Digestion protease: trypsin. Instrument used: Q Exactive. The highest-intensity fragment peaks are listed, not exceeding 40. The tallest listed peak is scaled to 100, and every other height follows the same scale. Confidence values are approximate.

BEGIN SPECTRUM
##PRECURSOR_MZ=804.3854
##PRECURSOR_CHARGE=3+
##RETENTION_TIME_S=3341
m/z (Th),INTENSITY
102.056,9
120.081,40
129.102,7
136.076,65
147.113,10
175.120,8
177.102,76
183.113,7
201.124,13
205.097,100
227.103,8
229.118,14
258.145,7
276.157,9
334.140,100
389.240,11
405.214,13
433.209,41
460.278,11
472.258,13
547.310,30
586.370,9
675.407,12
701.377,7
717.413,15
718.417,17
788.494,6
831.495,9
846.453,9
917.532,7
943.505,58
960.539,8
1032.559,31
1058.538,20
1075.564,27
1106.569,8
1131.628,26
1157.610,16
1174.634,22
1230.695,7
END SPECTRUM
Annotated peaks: y_1 175.120 | y_5 586.370 | y_6 717.413 | y_7 846.453 | y_8 943.505 | y_8++ 472.258 | y_9 1106.569 | a_1 102.056 | F immonium 120.081 | Y immonium 136.076
Possible sequences:
  ENIDFVYFGGYYPEMGQILR 0.90
PTMs: none
Chemical formula: C113H159N25O32S
Calculated mass: 2410.1304 Da
Error: +1.7 ppm
Share of listed intensity explained: 26%
Cleavages seen: 6 of 19